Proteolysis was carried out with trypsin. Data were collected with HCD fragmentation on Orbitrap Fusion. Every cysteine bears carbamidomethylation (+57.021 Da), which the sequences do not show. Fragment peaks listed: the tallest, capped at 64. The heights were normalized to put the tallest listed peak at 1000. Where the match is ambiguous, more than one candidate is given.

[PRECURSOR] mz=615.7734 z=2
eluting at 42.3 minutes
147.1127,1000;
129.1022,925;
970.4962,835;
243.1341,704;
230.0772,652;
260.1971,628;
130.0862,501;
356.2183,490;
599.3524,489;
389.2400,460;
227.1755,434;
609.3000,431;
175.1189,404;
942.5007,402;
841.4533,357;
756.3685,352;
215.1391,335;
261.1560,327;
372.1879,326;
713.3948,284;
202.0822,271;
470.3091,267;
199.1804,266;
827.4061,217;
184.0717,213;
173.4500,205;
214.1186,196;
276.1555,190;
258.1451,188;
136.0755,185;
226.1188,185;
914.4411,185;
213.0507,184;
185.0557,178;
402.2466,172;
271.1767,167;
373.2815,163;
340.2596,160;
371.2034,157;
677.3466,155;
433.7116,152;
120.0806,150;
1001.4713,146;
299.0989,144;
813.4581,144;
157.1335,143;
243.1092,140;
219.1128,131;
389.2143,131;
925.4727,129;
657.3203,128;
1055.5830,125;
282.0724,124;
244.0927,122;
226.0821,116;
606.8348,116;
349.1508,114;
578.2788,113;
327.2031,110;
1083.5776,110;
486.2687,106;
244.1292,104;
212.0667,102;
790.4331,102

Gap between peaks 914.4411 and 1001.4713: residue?
A residue mass of 87.0320, that of serine (S), matches the observed gap of 87.0302.

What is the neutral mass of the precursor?
1229.532 Da, obtained as 2 × (m/z − 1.00728).

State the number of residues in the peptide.
Residues: 11.

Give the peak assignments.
{"Imm-F": 120.0806, "y1-H2O": 129.1022, "y1-NH3": 130.0862, "Imm-Y": 136.0755, "y1": 147.1127, "a2": 202.0822, "b2-H2O": 212.0667, "b2-NH3": 213.0507, "b2": 230.0772, "y2-NH3": 244.1292, "y2": 261.1560, "b3-H2O": 299.0989, "internal-GYQ": 349.1508, "y3-H2O": 371.2034, "y3-NH3": 372.1879, "y3": 389.2143, "y5": 609.3000, "y6": 756.3685, "y7": 827.4061, "y8": 914.4411, "y9": 1001.4713}

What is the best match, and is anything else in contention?
NDSSAFGYQNK
Reliability: high, 99%
Other candidates: none in contention

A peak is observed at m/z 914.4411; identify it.
At m/z 914.4411: y8, corresponding to the last 8 residues (SAFGYQNK), charge 1+.

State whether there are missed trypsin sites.
No.

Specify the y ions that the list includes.
y1, y2, y3, y5, y6, y7, y8 and y9.